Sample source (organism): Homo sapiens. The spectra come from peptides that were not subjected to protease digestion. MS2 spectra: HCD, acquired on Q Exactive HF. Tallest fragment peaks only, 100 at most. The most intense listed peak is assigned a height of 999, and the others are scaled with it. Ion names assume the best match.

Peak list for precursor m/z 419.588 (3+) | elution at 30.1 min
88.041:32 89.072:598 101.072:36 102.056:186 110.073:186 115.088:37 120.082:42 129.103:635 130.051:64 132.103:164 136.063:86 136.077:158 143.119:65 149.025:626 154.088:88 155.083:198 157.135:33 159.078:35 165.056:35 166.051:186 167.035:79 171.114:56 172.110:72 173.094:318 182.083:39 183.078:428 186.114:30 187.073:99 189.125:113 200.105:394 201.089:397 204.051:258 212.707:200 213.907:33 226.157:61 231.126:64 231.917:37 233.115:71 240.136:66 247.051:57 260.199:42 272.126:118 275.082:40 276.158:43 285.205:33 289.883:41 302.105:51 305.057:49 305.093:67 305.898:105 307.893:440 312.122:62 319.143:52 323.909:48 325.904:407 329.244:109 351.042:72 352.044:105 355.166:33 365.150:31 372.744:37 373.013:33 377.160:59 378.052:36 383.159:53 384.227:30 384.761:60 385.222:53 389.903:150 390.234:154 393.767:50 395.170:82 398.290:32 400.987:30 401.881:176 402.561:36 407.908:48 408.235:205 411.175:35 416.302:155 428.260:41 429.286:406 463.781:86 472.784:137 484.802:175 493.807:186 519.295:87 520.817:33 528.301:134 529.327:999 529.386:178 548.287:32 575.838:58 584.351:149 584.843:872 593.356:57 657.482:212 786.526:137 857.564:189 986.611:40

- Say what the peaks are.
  [(529.327, "y9^2+"), (584.843, "y10-17^2+"), (183.078, "b2-17"), (429.286, "y7^2+"), (200.105, "b2"), (657.482, "y5"), (857.564, "y7"), (102.056, "immonium E"), (493.807, "y8^2+"), (529.386, "y4"), (484.802, "y8-18^2+"), (132.103, "y1"), (416.302, "y3"), (584.351, "y10-18^2+"), (786.526, "y6"), (272.126, "int AEA"), (329.244, "y5^2+"), (172.110, "a2"), (384.761, "y6-18^2+"), (593.356, "y10^2+"), (383.159, "b4-17"), (393.767, "y6^2+"), (260.199, "y2"), (986.611, "y8"), (101.072, "immonium Q"), (520.817, "y9-17^2+"), (398.290, "y3-18")]

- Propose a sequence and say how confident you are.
  AQAEAEKIRKI (0.99)

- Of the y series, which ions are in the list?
  y1, y2, y3, y4, y5, y6, y7, y8, y9 and y10.